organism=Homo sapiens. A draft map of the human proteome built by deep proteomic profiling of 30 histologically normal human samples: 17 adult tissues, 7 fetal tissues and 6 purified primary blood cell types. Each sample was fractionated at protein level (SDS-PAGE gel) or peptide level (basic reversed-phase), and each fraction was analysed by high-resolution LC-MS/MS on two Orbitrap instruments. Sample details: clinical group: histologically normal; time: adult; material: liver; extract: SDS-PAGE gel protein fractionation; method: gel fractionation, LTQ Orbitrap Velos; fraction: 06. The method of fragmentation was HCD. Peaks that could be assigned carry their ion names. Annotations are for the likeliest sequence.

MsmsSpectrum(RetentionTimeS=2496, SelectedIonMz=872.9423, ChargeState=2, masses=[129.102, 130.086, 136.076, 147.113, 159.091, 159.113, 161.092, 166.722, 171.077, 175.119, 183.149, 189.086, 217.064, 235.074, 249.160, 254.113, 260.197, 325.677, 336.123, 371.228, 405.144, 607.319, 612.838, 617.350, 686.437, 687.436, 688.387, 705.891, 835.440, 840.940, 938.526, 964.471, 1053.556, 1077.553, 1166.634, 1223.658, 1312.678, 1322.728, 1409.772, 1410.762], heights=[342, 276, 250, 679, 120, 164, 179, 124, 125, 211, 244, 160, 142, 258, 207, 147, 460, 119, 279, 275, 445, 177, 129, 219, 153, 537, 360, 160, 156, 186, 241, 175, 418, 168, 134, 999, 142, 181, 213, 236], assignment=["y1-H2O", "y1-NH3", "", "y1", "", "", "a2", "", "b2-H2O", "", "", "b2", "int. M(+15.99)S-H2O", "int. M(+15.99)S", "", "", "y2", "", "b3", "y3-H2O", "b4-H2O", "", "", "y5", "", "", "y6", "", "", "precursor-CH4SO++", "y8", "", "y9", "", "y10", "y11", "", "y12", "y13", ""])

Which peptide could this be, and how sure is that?
STM(+15.99)SVGIDHLALDEIK
Confidence: 99%
Could also be: none found

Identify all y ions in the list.
y1, y2, y5, y6, y8, y9, y10, y11, y12 and y13.

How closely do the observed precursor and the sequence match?
The computed m/z is 872.9429; the error is therefore -0.7 ppm.

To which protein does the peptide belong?
Glyoxylate reductase/hydroxypyruvate reductase (GRHPR, Q9UBQ7), residues 79 to 94.